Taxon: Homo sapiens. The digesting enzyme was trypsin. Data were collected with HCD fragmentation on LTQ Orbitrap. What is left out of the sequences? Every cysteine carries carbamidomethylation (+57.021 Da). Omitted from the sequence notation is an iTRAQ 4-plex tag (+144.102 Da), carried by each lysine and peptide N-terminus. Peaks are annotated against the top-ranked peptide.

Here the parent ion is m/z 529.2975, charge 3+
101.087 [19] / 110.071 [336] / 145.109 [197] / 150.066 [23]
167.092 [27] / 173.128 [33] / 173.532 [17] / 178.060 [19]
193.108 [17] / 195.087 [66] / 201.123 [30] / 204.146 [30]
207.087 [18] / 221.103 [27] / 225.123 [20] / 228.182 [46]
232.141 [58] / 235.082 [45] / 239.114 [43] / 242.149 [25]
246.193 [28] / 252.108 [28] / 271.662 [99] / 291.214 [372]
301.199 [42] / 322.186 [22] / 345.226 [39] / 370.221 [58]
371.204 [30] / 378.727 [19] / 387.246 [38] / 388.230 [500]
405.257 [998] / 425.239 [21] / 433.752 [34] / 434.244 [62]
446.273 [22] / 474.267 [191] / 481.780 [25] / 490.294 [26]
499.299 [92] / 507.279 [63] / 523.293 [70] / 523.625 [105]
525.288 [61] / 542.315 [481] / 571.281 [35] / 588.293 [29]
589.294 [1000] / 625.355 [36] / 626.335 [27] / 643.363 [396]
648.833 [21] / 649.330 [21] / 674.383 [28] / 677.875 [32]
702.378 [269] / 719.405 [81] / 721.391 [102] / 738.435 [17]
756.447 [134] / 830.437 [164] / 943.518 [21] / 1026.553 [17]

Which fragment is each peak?
y1 +K (291.214), y2 +N (405.257), y3 +H (542.315), y3^2 (271.662), y4 +T (643.363), y4^2 (322.186), y5 +L (756.447), y5^2 (378.727), y7^2 +LQ (499.299), y10^2 +LED (677.875), b1 +S (232.141), b2 +L (345.226), b3 +E (474.267), b4 +D (589.294), b5 +L (702.378), b6 +Q (830.437), b7 +L (943.518), y2-H2O (387.246), y2-NH3 (388.230), y3-NH3 (525.288), y4-H2O (625.355), y4-NH3 (626.335), y5-H2O (738.435), y6-H2O^2 (433.752), y6-NH3^2 (434.244), y7-H2O^2 (490.294), b4-H2O (571.281), b8-H2O (1026.553), a1 (204.146), a3 (446.273), a5 (674.383), precursor-H2O^3 (523.293), precursor-NH3^3 (523.625), TH-H2O internal (221.103), TH internal (239.114), LQ internal (242.149), HN internal (252.108), H immonium (110.071), whole tag (145.109)

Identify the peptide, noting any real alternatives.
SLEDLQLTHNK
Confidence: 0.99

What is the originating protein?
Lumican (LUM, P51884), residues 138 to 148.

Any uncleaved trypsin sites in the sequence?
Missed sites: 0.

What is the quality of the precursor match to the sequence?
The calculated m/z is 529.2978, so the error is -0.5 ppm.

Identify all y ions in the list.
y1, y2, y3, y4, y5, y7 and y10.